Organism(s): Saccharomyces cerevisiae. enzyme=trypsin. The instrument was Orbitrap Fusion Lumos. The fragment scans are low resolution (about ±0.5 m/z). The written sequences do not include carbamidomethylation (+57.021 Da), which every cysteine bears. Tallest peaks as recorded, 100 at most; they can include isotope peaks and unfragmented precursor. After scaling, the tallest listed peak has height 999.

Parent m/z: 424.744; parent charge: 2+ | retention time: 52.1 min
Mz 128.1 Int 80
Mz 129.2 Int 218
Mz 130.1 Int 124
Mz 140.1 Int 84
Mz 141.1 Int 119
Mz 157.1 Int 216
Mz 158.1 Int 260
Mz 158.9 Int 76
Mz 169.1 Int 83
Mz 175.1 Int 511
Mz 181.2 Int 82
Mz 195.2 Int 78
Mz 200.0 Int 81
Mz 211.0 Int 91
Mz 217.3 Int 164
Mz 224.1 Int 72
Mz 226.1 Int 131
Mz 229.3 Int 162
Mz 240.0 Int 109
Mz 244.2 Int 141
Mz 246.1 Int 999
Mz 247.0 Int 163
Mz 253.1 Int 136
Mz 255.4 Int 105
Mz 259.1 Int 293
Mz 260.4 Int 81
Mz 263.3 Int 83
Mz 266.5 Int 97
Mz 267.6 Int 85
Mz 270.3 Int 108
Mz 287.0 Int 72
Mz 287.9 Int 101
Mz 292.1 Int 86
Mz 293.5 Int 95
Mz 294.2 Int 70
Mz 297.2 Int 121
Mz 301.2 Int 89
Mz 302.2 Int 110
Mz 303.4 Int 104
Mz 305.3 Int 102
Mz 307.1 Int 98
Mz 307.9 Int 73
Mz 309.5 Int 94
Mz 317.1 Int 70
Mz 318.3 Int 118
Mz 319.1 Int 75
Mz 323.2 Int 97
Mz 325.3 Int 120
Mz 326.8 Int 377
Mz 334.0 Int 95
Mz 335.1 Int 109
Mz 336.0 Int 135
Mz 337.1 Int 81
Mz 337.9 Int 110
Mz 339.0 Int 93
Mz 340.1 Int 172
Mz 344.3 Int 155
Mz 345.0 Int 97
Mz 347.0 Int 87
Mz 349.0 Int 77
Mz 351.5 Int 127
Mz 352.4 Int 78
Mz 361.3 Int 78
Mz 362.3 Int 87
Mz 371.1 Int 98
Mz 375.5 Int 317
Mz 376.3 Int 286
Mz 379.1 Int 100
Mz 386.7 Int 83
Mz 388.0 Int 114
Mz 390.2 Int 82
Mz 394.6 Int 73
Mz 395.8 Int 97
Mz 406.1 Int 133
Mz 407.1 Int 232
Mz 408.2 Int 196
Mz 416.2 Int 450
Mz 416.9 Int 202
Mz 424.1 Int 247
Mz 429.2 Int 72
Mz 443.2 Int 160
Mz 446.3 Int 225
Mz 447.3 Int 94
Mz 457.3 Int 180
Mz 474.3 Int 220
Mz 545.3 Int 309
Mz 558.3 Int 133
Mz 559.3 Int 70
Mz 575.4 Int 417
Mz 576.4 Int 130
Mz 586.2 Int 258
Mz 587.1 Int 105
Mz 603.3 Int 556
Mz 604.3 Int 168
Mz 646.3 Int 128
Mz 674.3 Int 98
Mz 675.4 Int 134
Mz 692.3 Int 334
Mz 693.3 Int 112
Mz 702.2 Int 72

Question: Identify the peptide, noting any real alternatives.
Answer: RFGIEAR (prob. 85%)

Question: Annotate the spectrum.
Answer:
175.1  y1
246.1  y2
545.3  y5
692.3  y6
361.3  b3
474.3  b4
603.3  b5
674.3  b6
157.1  y1-H2O
158.1  y1-NH3
344.3  b3-NH3
457.3  b4-NH3
129.2  a1
416.2  p-H2O 2+
604.3  b5 M+1
693.3  y6 M+1